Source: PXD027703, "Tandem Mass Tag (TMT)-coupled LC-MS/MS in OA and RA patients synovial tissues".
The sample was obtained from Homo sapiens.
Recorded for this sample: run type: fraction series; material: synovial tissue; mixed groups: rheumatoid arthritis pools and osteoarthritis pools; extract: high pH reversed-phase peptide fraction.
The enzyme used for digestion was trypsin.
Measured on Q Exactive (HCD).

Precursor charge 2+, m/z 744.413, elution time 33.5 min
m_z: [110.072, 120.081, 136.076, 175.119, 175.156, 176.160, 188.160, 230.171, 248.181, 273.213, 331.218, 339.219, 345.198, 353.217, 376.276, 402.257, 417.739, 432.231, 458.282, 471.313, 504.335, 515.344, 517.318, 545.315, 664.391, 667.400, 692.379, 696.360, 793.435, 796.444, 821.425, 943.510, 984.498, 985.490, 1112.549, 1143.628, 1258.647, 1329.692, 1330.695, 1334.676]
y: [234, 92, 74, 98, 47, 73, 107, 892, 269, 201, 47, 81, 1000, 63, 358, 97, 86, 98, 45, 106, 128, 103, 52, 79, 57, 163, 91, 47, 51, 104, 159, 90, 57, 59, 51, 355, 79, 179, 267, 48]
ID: (tmt)-N(deam)SLFEYQK(tmt), probability 99%
Modifications: a TMT 6/10/11-plex tag on the N-terminus, deamidation on N1 and a TMT 6/10/11-plex tag on K8
Bond coverage: 7 of 7
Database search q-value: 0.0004
Taxon: Homo sapiens
Observed mass: 1486.811 Da
Residues the ladder does not order: none
Assigned peaks:
  120.081 F immonium
  136.076 Y immonium
  230.171 tag ion
  345.198 b(1)
  376.276 y(1)
  432.231 b(2)
  504.335 y(2)
  517.318 a(3)
  545.315 b(3)
  664.391 a(4)
  667.400 y(3)
  692.379 b(4)
  793.435 a(5)
  796.444 y(4)
  821.425 b(5)
  943.510 y(5)
  984.498 b(6)
  1112.549 b(7)
  1143.628 y(7)